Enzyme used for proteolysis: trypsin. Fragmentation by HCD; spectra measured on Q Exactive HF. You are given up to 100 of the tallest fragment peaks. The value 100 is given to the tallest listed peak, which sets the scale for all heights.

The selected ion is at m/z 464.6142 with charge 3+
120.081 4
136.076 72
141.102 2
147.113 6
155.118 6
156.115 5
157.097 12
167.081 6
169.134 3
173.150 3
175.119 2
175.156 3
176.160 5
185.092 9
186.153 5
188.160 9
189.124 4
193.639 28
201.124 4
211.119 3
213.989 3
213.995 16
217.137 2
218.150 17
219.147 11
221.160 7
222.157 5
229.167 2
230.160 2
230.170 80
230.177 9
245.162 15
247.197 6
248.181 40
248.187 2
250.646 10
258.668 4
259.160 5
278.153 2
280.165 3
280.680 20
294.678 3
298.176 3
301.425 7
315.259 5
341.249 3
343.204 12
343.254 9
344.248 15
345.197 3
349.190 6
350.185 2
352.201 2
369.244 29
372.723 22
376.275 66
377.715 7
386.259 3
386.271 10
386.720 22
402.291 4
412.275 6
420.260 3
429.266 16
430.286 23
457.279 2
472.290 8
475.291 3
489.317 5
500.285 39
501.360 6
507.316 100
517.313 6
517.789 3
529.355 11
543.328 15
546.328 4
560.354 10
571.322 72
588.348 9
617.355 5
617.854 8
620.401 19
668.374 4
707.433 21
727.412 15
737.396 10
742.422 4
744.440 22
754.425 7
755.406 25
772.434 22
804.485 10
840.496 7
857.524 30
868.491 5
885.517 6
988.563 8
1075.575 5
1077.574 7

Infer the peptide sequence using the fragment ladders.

The precursor is at m/z 464.6142, its charge is 3+, and its neutral mass is 1390.821 Da.

y ions in order from the C-terminus, measured from water plus a proton (19.018):
y1 376.275: +357.257 = K(+229.16)
y2 507.316: +131.041 = M
y3 620.401: +113.085 = L/I
y4 707.433: +87.032 = S
y5 804.485: +97.052 = P
End of the y ladder to MH+: 587.34 = unidentified residues

Stepping through the b ions from the N-terminus, beginning from a proton (1.007):
b1 386.271: +385.264 = R with the terminal +229.16
b2 517.313: +131.042 = M
b3 588.348: +71.035 = A
b5 772.434: +184.086 = possibly P + S
b6 885.517: +113.083 = L/I
MH+ - H2O - last b ion: 488.30 = possibly K(+229.16) + M

So the match is [TMT6plex]-RMAPSIMK[TMT6plex], and its mass works out to 1390.819 Da. The ladders do not distinguish L from I.

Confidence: 0.99
Peak identities:
376.275	y1 +K[TMT6plex]
507.316	y2 +M
620.401	y3 +I
707.433	y4 +S
804.485	y5 +P
386.271	b1 +[TMT6plex]-R
193.639	b1²⁺
517.313	b2 +M
259.160	b2²⁺
588.348	b3 +A
294.678	b3²⁺
343.204	b4²⁺ +P
772.434	b5 +S
386.720	b5²⁺
885.517	b6 +I
500.285	b2-NH3
250.646	b2-NH3²⁺
571.322	b3-NH3
668.374	b4-NH3
754.425	b5-H2O
755.406	b5-NH3
377.715	b5-H2O²⁺
868.491	b6-NH3
489.317	a2
560.354	a3
744.440	a5
857.524	a6
157.097	internal PS-CO
167.081	internal PS-H2O
185.092	internal PS
201.124	internal SI
280.165	internal PSI-H2O
298.176	internal PSI
230.170	tag ion